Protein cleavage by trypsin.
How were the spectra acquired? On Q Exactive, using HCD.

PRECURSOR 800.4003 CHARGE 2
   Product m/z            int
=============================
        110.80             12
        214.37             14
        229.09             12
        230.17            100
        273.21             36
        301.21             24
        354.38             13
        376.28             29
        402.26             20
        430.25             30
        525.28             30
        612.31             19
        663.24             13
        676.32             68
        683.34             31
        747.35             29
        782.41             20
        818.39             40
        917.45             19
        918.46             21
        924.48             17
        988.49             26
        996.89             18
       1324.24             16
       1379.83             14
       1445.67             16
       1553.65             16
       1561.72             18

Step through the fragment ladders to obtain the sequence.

Precursor m/z = 800.4003, charge = 2+, neutral mass = 1598.786 Da.

The y ladder begins at 19.018 (water plus a proton) and is read from the C-terminus:
y1 376.28: +357.26 = K(+229.16)
y2 525.28: +149.00 = C(+45.99)
y3 612.31: +87.03 = S
y4 683.34: +71.03 = A
y5 782.41: +99.07 = V
y7 924.48: +142.07 = a gap consistent with A + A
What remains between the final y ion and the whole peptide (MH+)? 675.31 = a gap (residues unknown)

b ladder, read from the N-terminal end, beginning with a proton (1.007):
b1 301.21: +300.20 = A with the terminal +229.16
b2 430.25: +129.04 = E
b4 676.32: +246.07 = a gap that fits D + M (order open)
b5 747.35: +71.03 = A
b6 818.39: +71.04 = A
b7 917.45: +99.06 = V
b8 988.49: +71.04 = A
Gap between the last b ion and the whole peptide (MH+, less water): 593.29 = a gap (residues unknown)

These steps get as far as [TMT6plex]-AE{246.07}AAVASC[Methylthio]K[TMT6plex], leaving the gaps open.

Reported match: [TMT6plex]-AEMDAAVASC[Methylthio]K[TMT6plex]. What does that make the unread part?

MD weighs 246.067, for the gap of 246.07.
The peptide's calculated mass is 1598.787 Da.

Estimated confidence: 0.99
Peak assignments:
mz,ion
376.28,y1
525.28,y2
612.31,y3
683.34,y4
782.41,y5
924.48,y7
301.21,b1
430.25,b2
676.32,b4
747.35,b5
818.39,b6
917.45,b7
988.49,b8
273.21,a1
402.26,a2
230.17,tag ion
918.46,b7 13C